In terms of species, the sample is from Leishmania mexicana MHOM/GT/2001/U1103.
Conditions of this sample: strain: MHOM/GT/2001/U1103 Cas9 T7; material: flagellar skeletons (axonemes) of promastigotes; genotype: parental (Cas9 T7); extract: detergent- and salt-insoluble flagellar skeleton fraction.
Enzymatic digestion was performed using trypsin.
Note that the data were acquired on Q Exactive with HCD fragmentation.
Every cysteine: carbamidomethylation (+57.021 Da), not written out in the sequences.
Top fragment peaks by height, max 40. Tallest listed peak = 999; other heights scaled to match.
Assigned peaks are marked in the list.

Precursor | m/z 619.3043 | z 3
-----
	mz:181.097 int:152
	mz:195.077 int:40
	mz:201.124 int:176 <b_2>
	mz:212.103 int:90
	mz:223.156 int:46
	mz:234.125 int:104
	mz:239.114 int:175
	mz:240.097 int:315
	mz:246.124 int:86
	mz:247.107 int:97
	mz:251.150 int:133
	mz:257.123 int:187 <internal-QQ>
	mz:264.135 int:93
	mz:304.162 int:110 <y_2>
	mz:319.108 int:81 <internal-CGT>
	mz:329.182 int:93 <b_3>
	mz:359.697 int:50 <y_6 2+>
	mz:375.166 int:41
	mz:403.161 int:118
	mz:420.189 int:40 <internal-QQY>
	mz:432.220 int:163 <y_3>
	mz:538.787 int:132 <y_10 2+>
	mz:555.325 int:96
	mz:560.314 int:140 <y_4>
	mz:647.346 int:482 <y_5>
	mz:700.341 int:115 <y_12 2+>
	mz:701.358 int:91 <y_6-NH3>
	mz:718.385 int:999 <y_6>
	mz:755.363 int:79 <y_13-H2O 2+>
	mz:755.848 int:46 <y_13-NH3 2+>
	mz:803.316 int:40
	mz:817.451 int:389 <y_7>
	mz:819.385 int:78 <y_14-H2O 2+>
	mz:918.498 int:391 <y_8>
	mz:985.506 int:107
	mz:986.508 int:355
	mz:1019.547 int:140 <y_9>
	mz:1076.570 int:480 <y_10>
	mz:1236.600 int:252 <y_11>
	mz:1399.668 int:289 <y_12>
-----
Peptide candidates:
1. TVQQYCGTTVASKQER | 99%
PTMs: only the fixed ones | Molecular formula: C76H126N24O28S | Share of listed intensity explained: 71% | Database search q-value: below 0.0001 | Protein match: Uncharacterized protein (LMXM_14_1430, E9APZ1) | Location: 1702-1717 | Residues whose order the peaks leave open: T1-V2, E15-R16